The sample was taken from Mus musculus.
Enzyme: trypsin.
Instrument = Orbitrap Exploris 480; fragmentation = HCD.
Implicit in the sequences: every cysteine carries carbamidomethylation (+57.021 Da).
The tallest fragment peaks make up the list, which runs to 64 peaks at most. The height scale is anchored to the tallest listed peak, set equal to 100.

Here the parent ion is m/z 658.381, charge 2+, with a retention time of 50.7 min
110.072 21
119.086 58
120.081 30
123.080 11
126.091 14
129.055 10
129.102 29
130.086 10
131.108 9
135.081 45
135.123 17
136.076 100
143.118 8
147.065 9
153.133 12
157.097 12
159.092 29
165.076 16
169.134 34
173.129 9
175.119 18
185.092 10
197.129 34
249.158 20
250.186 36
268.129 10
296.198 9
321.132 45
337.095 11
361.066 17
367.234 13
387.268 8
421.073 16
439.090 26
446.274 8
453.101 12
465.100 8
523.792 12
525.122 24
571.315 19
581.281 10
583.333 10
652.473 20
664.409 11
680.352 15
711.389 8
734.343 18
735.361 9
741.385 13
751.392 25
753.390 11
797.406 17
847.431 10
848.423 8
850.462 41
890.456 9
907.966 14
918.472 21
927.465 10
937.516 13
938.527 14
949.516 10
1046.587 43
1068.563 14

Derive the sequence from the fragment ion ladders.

Precursor m/z 658.381 at 2+ works out to 1314.747 Da neutral mass.

y series, read from the C-terminus, beginning at water plus a proton (19.018):
y1 153.133: +134.115 = K(+6.02)
y2 250.186: +97.053 = P
y 581.281: +331.095 = a gap of unknown composition
y 680.352: +99.071 = V
y 751.392: +71.040 = A
y 850.462: +99.070 = V
y 949.516: +99.054 = V
y 1046.587: +97.071 = P
From the last y ion up to MH+: 269.17 = a gap (could be L/I + R, in either order)

b series, read from the N-terminus, beginning at a proton (1.007):
b 157.097: +156.090 = a gap (could be R, or G + V, in either order)
b 367.234: +210.137 = a gap (could be L/I + P, in either order)

Between the cleavages of b 157.097 and y 1046.587, by the precursor mass: 113.08 = L/I

That gives [gap 156.090]LPVVAV[gap 331.095]PK[Label:13C(6)]; these steps do not settle the rest. Leu and Ile weigh the same, so both are written L.

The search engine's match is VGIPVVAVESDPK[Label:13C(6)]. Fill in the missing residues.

156.090: VG, 156.090 by calculation
331.095: ESD, 331.102 by calculation
Peptide mass: 1314.749 Da (calculated).

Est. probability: 0.99
Fragment matches:
a2 129.10
y1-H2O 135.12
y1 153.13
b2 157.10
y2 250.19
PVV internal 296.20
b4 367.23
y10 2+ 523.79
y5 581.28
y6 680.35
y7 751.39
y8 850.46
y9 949.52
y10 1046.59